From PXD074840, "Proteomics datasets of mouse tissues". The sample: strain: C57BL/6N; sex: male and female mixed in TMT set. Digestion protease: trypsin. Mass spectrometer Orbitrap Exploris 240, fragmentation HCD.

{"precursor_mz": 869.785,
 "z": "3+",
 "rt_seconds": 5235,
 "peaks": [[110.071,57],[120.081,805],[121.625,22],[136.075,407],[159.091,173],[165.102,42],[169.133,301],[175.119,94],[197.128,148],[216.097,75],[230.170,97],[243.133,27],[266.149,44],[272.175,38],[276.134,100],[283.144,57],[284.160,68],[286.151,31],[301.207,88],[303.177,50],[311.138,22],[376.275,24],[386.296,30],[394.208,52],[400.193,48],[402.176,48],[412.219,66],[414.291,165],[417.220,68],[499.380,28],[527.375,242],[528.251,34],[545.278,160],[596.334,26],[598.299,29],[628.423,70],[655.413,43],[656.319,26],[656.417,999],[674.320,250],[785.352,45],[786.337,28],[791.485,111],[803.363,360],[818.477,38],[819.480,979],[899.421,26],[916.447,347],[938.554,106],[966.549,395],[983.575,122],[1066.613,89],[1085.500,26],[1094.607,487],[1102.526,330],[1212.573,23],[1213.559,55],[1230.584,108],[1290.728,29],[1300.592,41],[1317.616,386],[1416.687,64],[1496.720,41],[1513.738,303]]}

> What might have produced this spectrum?
- [+229.1629]-ALLEYFQPVSQWLEEQNQR	very high

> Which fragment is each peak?
656.417 -> b4, 819.480 -> b5, 120.081 -> imm(F), 1094.607 -> b7, 136.075 -> imm(Y), 966.549 -> b6, 1317.616 -> y10, 803.363 -> y6, 916.447 -> y7, 1102.526 -> y8, 1513.738 -> y12, 169.133 -> int(PV-CO), 674.320 -> y5, 527.375 -> b3, 159.091 -> imm(W), 414.291 -> b2, 545.278 -> y4, 197.128 -> int(PV), 791.485 -> a5, 1230.584 -> y9, 938.554 -> a6, 276.134 -> int(FQ), 230.170 -> whole tag, 175.119 -> y1, 1066.613 -> a7, 301.207 -> b1, 216.097 -> int(SQ), 628.423 -> a4, 284.160 -> int(PVS), 417.220 -> y3, 412.219 -> int(QPVS), 1416.687 -> y11, 283.144 -> int(YF-CO), 1213.559 -> y9-NH3, 303.177 -> y2, 400.193 -> y3-NH3, 402.176 -> int(SQW), 785.352 -> y6-H2O, 266.149 -> int(PVS-H2O), 1300.592 -> y10-NH3, 1496.720 -> y12-NH3, 528.251 -> y4-NH3, 286.151 -> y2-NH3, 386.296 -> a2, 1290.728 -> b9, 598.299 -> int(PVSQW), 786.337 -> y6-NH3, 499.380 -> a3, 243.133 -> int(LE), 899.421 -> y7-NH3, 1085.500 -> y8-NH3, 1212.573 -> y9-H2O, 311.138 -> int(YF)